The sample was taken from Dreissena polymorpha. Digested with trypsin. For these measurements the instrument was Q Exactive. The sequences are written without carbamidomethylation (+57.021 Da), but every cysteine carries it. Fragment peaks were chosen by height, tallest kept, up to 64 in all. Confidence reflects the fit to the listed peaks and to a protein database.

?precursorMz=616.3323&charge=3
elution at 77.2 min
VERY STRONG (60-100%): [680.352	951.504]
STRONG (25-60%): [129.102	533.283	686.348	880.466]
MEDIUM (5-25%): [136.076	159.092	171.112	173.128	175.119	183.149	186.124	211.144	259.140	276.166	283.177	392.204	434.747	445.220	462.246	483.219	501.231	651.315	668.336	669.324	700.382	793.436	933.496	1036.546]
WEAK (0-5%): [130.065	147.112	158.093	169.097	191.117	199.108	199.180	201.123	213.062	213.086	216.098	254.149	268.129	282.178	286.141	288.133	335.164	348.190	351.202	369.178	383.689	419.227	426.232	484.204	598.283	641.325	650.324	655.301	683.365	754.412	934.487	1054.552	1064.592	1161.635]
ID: GKPTSTNPIASIFAWTR
Confidence: high, 99%
Error: +0.7 ppm | Bond coverage: 12 of 16 | Protein: Isocitrate dehydrogenase [NADP] (DPMN_020982, A0A9D4NM55) | Protein positions: 359-375 | Species: Dreissena polymorpha
Peaks accounted for:
158.093	y1-NH3
159.092	W immonium
169.097	b2-NH3
171.112	internal PT-CO
173.128	internal SI-CO
175.119	y1
183.149	internal PI-CO
186.124	b2
199.108	internal PT
201.123	internal SI
211.144	internal PI
216.098	internal TN
259.140	y2-NH3
268.129	internal PTS-H2O
276.166	y2
283.177	b3
286.141	internal PTS
288.133	internal WT
335.164	b7-NH3 2+
348.190	internal SIF
383.689	b8-NH3 2+
392.204	b8 2+
419.227	internal ASIF
426.232	internal TNPI
445.220	y3-NH3
462.246	y3
501.231	internal PTSTN
533.283	y4
598.283	internal PTSTNP
668.336	b7-H2O
669.324	b7-NH3
680.352	y5
686.348	b7
793.436	y6
880.466	y7
933.496	y8-H2O
934.487	y8-NH3
951.504	y8
1036.546	b11-H2O
1054.552	b11
1064.592	y9
1161.635	y10